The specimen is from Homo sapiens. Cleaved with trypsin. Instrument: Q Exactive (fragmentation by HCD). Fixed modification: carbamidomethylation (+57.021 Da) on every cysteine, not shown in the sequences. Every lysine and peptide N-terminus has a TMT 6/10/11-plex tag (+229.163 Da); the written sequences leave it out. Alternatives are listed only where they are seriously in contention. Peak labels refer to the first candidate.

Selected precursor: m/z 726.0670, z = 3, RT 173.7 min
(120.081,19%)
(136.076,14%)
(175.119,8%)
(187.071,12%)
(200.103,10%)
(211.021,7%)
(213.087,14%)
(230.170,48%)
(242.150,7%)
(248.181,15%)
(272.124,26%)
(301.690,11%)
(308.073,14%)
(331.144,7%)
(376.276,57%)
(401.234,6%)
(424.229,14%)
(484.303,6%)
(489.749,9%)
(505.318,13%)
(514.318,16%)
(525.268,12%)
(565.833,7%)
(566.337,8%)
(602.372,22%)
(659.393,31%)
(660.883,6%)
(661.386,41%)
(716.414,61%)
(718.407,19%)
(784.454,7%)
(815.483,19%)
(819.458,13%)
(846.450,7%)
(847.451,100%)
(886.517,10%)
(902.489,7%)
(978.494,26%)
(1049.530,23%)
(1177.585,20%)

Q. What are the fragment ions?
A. {"120.081": "Imm-F", "187.071": "internal GE", "200.103": "internal AQ", "230.170": "whole tag", "242.150": "internal QL", "301.690": "y3 2+", "331.144": "internal MAQ", "376.276": "y1", "401.234": "b2", "505.318": "y2", "514.318": "b3", "602.372": "y3", "659.393": "y4", "661.386": "b4", "716.414": "y5", "718.407": "b5", "815.483": "y6", "819.458": "a6", "847.451": "b6", "886.517": "y7", "978.494": "b7", "1049.530": "b8", "1177.585": "b9"}

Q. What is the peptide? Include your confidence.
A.
1. GNLFGEMAQLAVGGPEK [firm, 99%]

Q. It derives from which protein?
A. E3 ubiquitin-protein ligase MYCBP2 (MYCBP2, O75592), residues 3221 to 3237.

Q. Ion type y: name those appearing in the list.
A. y1, y2, y3, y4, y5, y6 and y7.